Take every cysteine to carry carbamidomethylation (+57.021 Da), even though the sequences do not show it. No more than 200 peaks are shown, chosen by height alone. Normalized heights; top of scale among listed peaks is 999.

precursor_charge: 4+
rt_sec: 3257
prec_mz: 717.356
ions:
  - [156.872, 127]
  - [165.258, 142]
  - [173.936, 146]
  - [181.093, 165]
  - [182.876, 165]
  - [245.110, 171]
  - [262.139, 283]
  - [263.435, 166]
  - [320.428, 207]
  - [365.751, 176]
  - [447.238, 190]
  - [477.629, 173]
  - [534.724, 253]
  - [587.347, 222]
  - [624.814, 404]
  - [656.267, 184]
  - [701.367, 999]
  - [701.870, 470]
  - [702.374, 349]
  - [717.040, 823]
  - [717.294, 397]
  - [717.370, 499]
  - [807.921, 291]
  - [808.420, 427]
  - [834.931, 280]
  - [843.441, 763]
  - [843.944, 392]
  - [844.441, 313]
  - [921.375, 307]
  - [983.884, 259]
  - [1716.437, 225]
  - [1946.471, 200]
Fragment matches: 701.367 y(13) 2+, 843.441 y(16) 2+, 701.870 y(13) 2+ iso1, 808.420 y(15) 2+ iso1, 843.944 y(16) 2+ iso1, 702.374 y(13) 2+ iso2, 844.441 y(16) 2+ iso2, 921.375 b(8), 807.921 y(15) 2+, 834.931 y(16)-NH3 2+, 534.724 b(9) 2+, 587.347 y(5)
Possible identities: {"CVDKMGTEFLANVGTENVAKDLDAIR": 0.60, "something else": 0.40}
Neutral mass: 2865.395 Da

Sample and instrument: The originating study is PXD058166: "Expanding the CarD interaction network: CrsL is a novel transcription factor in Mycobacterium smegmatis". The sample was prepared from Mycolicibacterium smegmatis. Sample details: material: cells; genotype: wild type (untagged); time: stationary phase (24 h); medium: Middlebrook 7H9 with 0.2% glycerol and 0.05% Tween 80; extract: anti-FLAG immunoprecipitation eluate. The sample was digested using trypsin. Acquired on Orbitrap Fusion Lumos with HCD.